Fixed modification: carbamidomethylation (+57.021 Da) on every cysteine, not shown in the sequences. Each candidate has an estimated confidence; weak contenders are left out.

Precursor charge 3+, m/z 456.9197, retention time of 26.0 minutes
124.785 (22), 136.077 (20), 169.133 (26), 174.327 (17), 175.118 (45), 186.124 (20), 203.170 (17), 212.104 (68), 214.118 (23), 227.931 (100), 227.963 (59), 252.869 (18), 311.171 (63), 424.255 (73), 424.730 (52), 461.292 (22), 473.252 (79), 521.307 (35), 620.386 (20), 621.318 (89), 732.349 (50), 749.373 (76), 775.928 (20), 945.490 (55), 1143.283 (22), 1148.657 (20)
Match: PNVLPVQCTGKR
Match probability: 99%
Modified residues: only the fixed ones | Theoretical neutral mass: 1367.7344 Da | Precursor mass error: +2.1 ppm | Intensity explained: 67% | Backbone bonds with an ion: 7 of 11 | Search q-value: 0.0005 | From protein: Sodium/potassium-transporting ATPase subunit beta-1 (Atp1b1, P14094) | Protein positions: 207-218 | Taxon: Mus musculus | Precursor neutral mass: 1367.737 Da | Stretches of unproven order: P1-N2, C8-K11
Peak annotations: y1 +R = 175.118; y5 = 621.318; y6 +Q = 749.373; y7++ +V = 424.730; y8 +P = 945.490; y8++ = 473.252; b2 +PN = 212.104; b3 +V = 311.171; b4 +L = 424.255; b5 +P = 521.307; b6 +V = 620.386; y6-NH3 = 732.349; internal-GK = 186.124; internal-NV = 214.118

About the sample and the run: Organisms in this study: Mus musculus and Heterocephalus glaber. The sample: extract: in-gel tryptic digest. The digestion used trypsin. Acquired on Orbitrap Exploris 480 with HCD.